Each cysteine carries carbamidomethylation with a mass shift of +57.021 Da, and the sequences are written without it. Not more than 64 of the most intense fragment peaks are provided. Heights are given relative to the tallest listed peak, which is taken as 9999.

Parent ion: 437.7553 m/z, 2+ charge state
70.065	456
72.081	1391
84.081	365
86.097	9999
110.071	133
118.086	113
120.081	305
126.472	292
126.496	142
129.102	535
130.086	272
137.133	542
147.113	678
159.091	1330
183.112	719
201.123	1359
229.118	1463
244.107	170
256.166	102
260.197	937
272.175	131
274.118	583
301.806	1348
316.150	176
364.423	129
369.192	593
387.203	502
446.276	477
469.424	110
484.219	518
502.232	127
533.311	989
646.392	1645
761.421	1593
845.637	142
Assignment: IDLSWLK
Confidence: 0.99
Alternatives: none found
Modified residues: none; Precursor mass error: +0.0 ppm; Bond coverage: 6 of 6; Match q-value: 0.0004; Source protein: Beta-catenin-like protein 1 N-terminal domain-containing protein (SMACR_08676, A0A8S8ZMN8)
Explained peaks:
70.065	456 ?
72.081	1391 ?
84.081	365 imm. K-NH3
86.097	9999 imm. L/I
110.071	133 ?
118.086	113 ?
120.081	305 ?
126.472	292 ?
126.496	142 ?
129.102	535 y1-H2O
130.086	272 y1-NH3
137.133	542 ?
147.113	678 y1
159.091	1330 imm. W
183.112	719 ?
201.123	1359 a2
229.118	1463 b2
244.107	170 ?
256.166	102 ?
260.197	937 y2
272.175	131 ?
274.118	583 internal SW
301.806	1348 ?
316.150	176 internal DLS
364.423	129 ?
369.192	593 internal LSW-H2O
387.203	502 internal LSW
446.276	477 y3
469.424	110 ?
484.219	518 ?
502.232	127 internal DLSW
533.311	989 y4
646.392	1645 y5
761.421	1593 y6
845.637	142 ?

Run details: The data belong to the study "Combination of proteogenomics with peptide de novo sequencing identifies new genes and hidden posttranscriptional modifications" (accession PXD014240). The sample is from Sordaria macrospora. Proteins were digested with trypsin.